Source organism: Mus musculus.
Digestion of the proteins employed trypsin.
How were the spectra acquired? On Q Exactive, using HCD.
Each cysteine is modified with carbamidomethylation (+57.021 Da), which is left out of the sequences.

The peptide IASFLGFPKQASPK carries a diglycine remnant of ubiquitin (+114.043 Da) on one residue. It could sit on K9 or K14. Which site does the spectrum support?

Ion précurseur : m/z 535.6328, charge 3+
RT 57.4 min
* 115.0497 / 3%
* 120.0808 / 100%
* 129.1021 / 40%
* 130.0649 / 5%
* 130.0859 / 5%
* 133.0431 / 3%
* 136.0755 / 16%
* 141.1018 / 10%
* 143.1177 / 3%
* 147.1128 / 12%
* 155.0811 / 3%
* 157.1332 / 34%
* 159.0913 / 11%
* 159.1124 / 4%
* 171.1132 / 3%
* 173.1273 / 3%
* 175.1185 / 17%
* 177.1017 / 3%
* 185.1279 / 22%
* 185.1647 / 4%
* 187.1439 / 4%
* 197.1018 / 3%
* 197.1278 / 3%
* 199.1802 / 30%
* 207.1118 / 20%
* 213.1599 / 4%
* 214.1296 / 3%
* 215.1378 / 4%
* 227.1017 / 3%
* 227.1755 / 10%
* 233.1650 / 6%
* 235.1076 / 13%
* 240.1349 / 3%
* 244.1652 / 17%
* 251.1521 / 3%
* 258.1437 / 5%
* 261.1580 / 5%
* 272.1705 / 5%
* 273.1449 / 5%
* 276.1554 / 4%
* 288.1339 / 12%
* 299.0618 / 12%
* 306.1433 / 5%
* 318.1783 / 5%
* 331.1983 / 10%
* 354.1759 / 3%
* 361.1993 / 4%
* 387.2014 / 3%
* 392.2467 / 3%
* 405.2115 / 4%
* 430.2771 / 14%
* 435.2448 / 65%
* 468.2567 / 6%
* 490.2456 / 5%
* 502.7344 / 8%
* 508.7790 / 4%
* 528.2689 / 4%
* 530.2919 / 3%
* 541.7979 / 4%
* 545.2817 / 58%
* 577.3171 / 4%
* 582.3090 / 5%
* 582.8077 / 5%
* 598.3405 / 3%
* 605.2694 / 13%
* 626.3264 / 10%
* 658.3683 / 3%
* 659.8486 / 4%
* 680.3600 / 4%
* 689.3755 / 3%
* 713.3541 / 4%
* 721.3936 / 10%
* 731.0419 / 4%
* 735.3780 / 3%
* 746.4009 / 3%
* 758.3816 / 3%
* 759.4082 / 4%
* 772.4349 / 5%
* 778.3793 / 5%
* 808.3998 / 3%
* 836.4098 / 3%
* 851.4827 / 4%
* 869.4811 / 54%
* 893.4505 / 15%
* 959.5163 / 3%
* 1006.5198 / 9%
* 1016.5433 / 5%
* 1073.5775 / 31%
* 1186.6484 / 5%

The modification sits at K9, so the peptide is IASFLGFPK[GG]QASPK. Fits K9, not K14: y1 at 147.1128, y3 at 331.1983 and y5 at 530.2919.

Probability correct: 0.99
Explained peaks: 120.0808 [Imm-F] | 129.1021 [y1-H2O] | 130.0859 [y1-NH3] | 143.1177 [int(LG-CO)] | 147.1128 [y1] | 157.1332 [a2] | 171.1132 [int(LG)] | 185.1279 [b2] | 207.1118 [int(SF-CO)] | 233.1650 [int(FL-CO)] | 235.1076 [int(SF)] | 244.1652 [y2] | 261.1580 [int(FL)] | 288.1339 [int(ASF-H2O)] | 306.1433 [int(ASF)] | 318.1783 [int(FLG)] | 331.1983 [y3] | 405.2115 [int(SFLG)] | 435.2448 [y7++] | 468.2567 [int(PK[GG]Q)] | 508.7790 [y8++] | 530.2919 [y5] | 626.3264 [int(PK[GG]QAS)] | 746.4009 [y13++] | 772.4349 [y6] | 869.4811 [y7] | 1016.5433 [y8] | 1073.5775 [y9] | 1186.6484 [y10]